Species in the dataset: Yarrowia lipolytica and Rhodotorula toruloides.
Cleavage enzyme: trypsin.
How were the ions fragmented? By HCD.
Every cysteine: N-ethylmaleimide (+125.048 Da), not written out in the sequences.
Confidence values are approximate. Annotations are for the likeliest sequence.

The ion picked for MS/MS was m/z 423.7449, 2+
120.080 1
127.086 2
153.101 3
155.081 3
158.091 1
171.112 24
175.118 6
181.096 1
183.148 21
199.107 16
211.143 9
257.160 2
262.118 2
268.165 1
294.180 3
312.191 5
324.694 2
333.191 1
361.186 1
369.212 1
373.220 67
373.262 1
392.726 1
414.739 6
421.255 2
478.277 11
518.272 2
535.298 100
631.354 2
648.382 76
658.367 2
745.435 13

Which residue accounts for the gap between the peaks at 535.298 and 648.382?
The step is 113.084; leucine or isoleucine (L/I) has residue mass 113.084 and matches it.

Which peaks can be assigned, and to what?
{"175.118": "y1", "421.255": "y3", "478.277": "y4", "535.298": "y5", "648.382": "y6", "324.694": "y6(2+)", "745.435": "y7", "373.220": "y7(2+)", "199.107": "b2", "312.191": "b3", "369.212": "b4", "158.091": "y1-17", "257.160": "y2-17", "518.272": "y5-17", "631.354": "y6-17", "181.096": "b2-18", "294.180": "b3-18", "171.112": "a2", "414.739": "precursor-18(2+)", "183.148": "int PL-28", "211.143": "int PL", "262.118": "int GGF", "268.165": "int PLG", "361.186": "int GGFV", "120.080": "Imm-F"}

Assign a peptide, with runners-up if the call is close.
#1 TPLGGFVR 99%

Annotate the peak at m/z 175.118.
m/z: 175.118 | Ion: y1 | Description: the last residue (R), charge 1+

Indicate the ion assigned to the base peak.
m/z 535.298 corresponds to y5, i.e. the last 5 residues (GGFVR), charge 1+.